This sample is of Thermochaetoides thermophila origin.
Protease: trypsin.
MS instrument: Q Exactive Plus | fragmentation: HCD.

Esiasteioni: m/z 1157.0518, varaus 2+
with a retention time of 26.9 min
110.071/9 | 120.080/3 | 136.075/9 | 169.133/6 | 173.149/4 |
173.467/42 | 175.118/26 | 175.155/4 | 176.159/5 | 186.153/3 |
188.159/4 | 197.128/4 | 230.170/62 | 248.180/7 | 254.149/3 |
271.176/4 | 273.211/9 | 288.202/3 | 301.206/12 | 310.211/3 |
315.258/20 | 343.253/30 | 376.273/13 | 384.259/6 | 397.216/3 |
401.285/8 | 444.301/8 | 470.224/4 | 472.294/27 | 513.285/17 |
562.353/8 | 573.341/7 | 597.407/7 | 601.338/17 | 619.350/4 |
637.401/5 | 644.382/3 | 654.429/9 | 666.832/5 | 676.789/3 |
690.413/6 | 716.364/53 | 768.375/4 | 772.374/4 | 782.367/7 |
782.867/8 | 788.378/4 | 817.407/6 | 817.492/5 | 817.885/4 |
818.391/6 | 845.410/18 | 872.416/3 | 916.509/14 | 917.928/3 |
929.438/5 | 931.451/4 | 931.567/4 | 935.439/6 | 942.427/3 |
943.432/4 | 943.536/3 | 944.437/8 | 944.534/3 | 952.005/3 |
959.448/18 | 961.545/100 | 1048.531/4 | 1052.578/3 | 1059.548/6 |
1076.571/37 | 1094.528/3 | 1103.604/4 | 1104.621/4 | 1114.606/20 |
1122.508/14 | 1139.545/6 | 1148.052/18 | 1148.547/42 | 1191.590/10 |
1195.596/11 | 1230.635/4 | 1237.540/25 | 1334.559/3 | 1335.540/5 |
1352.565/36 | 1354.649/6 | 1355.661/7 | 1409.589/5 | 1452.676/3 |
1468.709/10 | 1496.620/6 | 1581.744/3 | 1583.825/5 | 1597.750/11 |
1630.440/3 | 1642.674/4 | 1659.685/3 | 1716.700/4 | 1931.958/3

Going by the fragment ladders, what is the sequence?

Taking the precursor at m/z 1157.0518 with its charge of 2+, we get a neutral mass of 2312.089 Da.

The y ladder begins at 19.018 (water plus a proton) and is read from the C-terminus:
y1 175.118: +156.100 = R
y2 288.202: +113.084 = L/I
y3 401.285: +113.083 = L/I
y5 597.407: +196.122 = possibly P + V (order not shown)
y6 654.429: +57.022 = G
y7 817.492: +163.063 = Y
y9 961.545: +144.053 = possibly G + S (order not shown)
y10 1076.571: +115.026 = D
y11 1191.590: +115.019 = D
y12 1354.649: +163.059 = Y
y13 1468.709: +114.060 = N
y14 1597.750: +129.041 = E
Gap from the last y ion to MH+: 715.35 = residues not identified by this step

b series | from N-terminus | start H+ (1.007):
b1 343.253: +342.246 = L/I with the terminal +229.16
b2 472.294: +129.041 = E
b3 601.338: +129.044 = E
b4 716.364: +115.026 = D
b5 845.410: +129.046 = E
b6 959.448: +114.038 = N
b7 1122.508: +163.060 = Y
b8 1237.540: +115.032 = D
b9 1352.565: +115.025 = D
b10 1409.589: +57.024 = G
b11 1496.620: +87.031 = S
b12 1659.685: +163.065 = Y
b13 1716.700: +57.015 = G

These singly charged ions give only part of the sequence: (tmt)-LEEDENYDDGSYG{196.122}LLR. Mass does not tell L from I, so L stands for either.

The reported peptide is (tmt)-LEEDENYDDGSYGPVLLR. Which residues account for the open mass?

PV weighs 196.121, for the gap of 196.122.
Whole peptide: calculated 2312.101 Da, measured 2312.089.

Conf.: 0.99
Annotated peaks: 961.545 [y(9)] | 230.170 [whole tag] | 716.364 [b(4)] | 1148.547 [prec-17^2] | 1076.571 [y(10)] | 1352.565 [b(9)] | 343.253 [b(1)] | 472.294 [b(2)] | 175.118 [y(1)] | 1237.540 [b(8)] | 315.258 [a(1)] | 1148.052 [prec-18^2] | 845.410 [b(5)] | 959.448 [b(6)] | 601.338 [b(3)] | 1122.508 [b(7)] | 1597.750 [y(14)] | 1191.590 [y(11)] | 1468.709 [y(13)] | 654.429 [y(6)] | 136.075 [immonium Y] | 401.285 [y(3)] | 444.301 [a(2)] | 573.341 [a(3)] | 597.407 [y(5)] | 1355.661 [y(12)+i] | 1354.649 [y(12)] | 384.259 [y(3)-17] | 1059.548 [y(10)-17] | 1496.620 [b(11)] | 169.133 [internal PV-28] | 817.407 [a(5)] | 817.492 [y(7)] | 637.401 [y(6)-17] | 1335.540 [b(9)-17] | 1409.589 [b(10)] | 1716.700 [b(13)] | 931.451 [a(6)] | 197.128 [internal PV] | 271.176 [y(2)-17] | 254.149 [internal GPV] | 288.202 [y(2)] | 944.534 [y(9)-18+i] | 1659.685 [b(12)] | 310.211 [internal PVL] | 1334.559 [b(9)-18] | 942.427 [b(6)-17] | 943.536 [y(9)-18]